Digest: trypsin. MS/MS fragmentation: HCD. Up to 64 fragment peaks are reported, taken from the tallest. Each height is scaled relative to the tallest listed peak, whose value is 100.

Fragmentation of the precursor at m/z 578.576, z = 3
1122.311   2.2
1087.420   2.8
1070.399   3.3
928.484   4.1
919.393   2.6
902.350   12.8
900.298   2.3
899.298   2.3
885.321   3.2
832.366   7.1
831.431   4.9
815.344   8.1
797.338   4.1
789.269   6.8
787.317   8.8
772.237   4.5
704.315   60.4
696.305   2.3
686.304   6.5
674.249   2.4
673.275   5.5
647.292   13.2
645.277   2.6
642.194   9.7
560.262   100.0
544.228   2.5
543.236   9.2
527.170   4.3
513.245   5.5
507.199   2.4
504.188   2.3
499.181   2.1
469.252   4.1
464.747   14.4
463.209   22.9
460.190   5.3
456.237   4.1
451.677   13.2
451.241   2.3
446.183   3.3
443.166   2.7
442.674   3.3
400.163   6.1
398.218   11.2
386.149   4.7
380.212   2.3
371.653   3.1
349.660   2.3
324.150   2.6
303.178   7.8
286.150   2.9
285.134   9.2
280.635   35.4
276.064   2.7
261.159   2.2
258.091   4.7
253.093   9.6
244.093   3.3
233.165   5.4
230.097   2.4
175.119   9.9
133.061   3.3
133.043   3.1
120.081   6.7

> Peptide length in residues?
The peptide has 14 residues.

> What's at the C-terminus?
It is arginine (R).

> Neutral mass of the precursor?
That works out to 1732.706 Da: (m/z − 1.00728) × 3.

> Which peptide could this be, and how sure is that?
IFHDC(+57.02)NDQGSPC(+57.02)QR
How sure: 99%

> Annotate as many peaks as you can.
* 120.081 = immonium F
* 133.043 = immonium C(cam)
* 175.119 = y1
* 230.097 = internal-PC(+57.02)-CO
* 233.165 = a2
* 244.093 = internal-DQ
* 253.093 = internal-HD
* 258.091 = internal-PC(+57.02)
* 261.159 = b2
* 276.064 = internal-DC(+57.02)
* 280.635 = y4++
* 285.134 = internal-FH
* 286.150 = y2-NH3
* 303.178 = y2
* 324.150 = y5++
* 380.212 = b3-H2O
* 386.149 = internal-PC(+57.02)Q
* 398.218 = b3
* 400.163 = internal-FHD
* 442.674 = b7-H2O++
* 443.166 = b7-NH3++
* 446.183 = y3-NH3
* 451.677 = b7++
* 463.209 = y3
* 507.199 = b8-NH3++
* 513.245 = b4
* 527.170 = internal-HDC(+57.02)N
* 543.236 = y4-NH3
* 560.262 = y4
* 645.277 = a5
* 647.292 = y5
* 673.275 = b5
* 686.304 = y6-H2O
* 704.315 = y6
* 787.317 = b6
* 815.344 = y7-NH3
* 832.366 = y7
* 885.321 = b7-NH3
* 902.350 = b7
* 1070.399 = b9-NH3
* 1087.420 = b9

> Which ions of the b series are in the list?
b2, b3, b4, b5, b6, b7 and b9.

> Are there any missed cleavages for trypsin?
The peptide contains none.